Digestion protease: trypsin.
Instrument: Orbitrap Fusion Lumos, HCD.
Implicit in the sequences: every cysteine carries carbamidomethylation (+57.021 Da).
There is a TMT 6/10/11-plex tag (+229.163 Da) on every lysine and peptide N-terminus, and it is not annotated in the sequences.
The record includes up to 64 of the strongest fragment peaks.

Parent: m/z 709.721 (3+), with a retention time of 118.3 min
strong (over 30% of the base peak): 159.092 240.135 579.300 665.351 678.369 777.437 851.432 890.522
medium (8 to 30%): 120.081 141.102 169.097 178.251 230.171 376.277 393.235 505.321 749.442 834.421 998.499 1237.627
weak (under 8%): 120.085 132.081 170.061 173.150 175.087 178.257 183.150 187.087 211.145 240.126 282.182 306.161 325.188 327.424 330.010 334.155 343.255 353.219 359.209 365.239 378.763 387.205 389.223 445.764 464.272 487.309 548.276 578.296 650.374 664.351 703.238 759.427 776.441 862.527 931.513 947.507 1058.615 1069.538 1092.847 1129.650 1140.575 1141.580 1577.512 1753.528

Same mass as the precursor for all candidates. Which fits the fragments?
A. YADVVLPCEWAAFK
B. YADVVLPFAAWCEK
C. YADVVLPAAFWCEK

(C)

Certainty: 99%
Peak identities: [(120.081, "immonium F"), (141.102, "int PA-CO"), (159.092, "immonium W"), (169.097, "int PA"), (183.150, "int LP-CO"), (211.145, "int LP"), (230.171, "cleaved tag"), (240.135, "int PAA"), (282.182, "int LPA"), (306.161, "int FW-CO"), (334.155, "int FW"), (353.219, "int LPAA"), (365.239, "a1"), (376.277, "y1"), (387.205, "int PAAF"), (393.235, "b1"), (464.272, "b2"), (487.309, "y2-H2O"), (505.321, "y2"), (579.300, "b3"), (650.374, "a4"), (665.351, "y3"), (678.369, "b4"), (749.442, "a5"), (759.427, "b5-H2O"), (777.437, "b5"), (851.432, "y4"), (862.527, "a6"), (890.522, "b6"), (998.499, "y5"), (1058.615, "b8"), (1069.538, "y6"), (1129.650, "b9"), (1140.575, "y7"), (1141.580, "y7+i"), (1237.627, "y8")]